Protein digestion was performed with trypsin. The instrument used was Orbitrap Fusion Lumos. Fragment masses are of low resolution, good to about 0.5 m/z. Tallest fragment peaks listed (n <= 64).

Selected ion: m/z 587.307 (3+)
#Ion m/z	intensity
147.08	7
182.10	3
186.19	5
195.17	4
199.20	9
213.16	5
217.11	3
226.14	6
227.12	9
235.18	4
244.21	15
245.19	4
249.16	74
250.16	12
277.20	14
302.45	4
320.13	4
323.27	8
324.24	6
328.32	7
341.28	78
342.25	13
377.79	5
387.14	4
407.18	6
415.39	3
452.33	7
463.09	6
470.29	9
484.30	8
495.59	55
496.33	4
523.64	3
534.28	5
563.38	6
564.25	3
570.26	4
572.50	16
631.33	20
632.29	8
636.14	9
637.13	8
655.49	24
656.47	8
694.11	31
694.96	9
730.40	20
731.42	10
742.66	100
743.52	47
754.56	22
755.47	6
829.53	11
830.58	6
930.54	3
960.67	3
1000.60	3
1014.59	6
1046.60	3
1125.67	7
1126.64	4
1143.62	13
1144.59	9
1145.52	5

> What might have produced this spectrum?
YLPPEC[Carbamidomethyl]FVVGKEPPK (very high, 99%)

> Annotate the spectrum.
[(147.08, "y1"), (244.21, "y2"), (249.16, "a2"), (277.20, "b2"), (323.27, "y3-H2O"), (341.28, "y3"), (377.79, "y7++"), (452.33, "y4-H2O"), (470.29, "y4"), (495.59, "y13+++"), (655.49, "y6"), (656.47, "y6 13C"), (694.11, "y12++"), (742.66, "y13++"), (754.56, "y7"), (755.47, "y7 13C"), (1000.60, "y9"), (1143.62, "y10-NH3"), (1144.59, "y10-NH3 13C")]

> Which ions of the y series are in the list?
y1, y2, y3, y4, y6, y7, y9, y12 and y13.